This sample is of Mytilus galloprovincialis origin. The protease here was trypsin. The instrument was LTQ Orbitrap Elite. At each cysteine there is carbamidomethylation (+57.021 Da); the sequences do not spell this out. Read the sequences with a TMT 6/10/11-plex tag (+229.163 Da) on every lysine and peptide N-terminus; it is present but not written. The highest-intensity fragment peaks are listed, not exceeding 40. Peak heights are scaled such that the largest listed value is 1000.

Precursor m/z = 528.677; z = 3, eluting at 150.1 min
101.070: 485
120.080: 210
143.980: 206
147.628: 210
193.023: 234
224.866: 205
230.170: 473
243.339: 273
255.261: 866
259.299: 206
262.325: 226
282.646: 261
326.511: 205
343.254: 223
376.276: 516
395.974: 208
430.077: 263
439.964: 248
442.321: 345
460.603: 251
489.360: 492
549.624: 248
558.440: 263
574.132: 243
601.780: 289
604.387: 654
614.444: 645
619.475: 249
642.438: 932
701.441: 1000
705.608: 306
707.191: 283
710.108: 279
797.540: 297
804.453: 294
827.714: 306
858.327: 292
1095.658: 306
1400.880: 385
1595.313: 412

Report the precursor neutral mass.
1583.009 Da = 3 × (m/z − 1.00728).

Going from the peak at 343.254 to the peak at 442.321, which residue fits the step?
A gap of 99.067 fits valine (V), residue mass 99.068.

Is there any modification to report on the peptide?
No modification to report.

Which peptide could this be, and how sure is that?
LVSLIQPDIK [very strong]

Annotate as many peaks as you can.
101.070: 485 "immonium Q"
120.080: 210 "unknown"
143.980: 206 "unknown"
147.628: 210 "unknown"
193.023: 234 "unknown"
224.866: 205 "unknown"
230.170: 473 "tag ion"
243.339: 273 "unknown"
255.261: 866 "unknown"
259.299: 206 "unknown"
262.325: 226 "unknown"
282.646: 261 "unknown"
326.511: 205 "unknown"
343.254: 223 "b(1)+"
376.276: 516 "y(1)+"
395.974: 208 "unknown"
430.077: 263 "unknown"
439.964: 248 "unknown"
442.321: 345 "b(2)+"
460.603: 251 "unknown"
489.360: 492 "y(2)+"
549.624: 248 "unknown"
558.440: 263 "unknown"
574.132: 243 "unknown"
601.780: 289 "unknown"
604.387: 654 "y(3)+"
614.444: 645 "a(4)+"
619.475: 249 "unknown"
642.438: 932 "b(4)+"
701.441: 1000 "y(4)+"
705.608: 306 "unknown"
707.191: 283 "unknown"
710.108: 279 "unknown"
797.540: 297 "unknown"
804.453: 294 "unknown"
827.714: 306 "unknown"
858.327: 292 "unknown"
1095.658: 306 "b(8)+"
1400.880: 385 "unknown"
1595.313: 412 "unknown"

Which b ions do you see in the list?
b1, b2, b4 and b8.

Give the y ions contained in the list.
y1, y2, y3 and y4.

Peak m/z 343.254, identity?
You are looking at b(1)+ at m/z 343.254, which corresponds to the first residue (L), charge 1+.

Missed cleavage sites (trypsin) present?
No missed cleavages.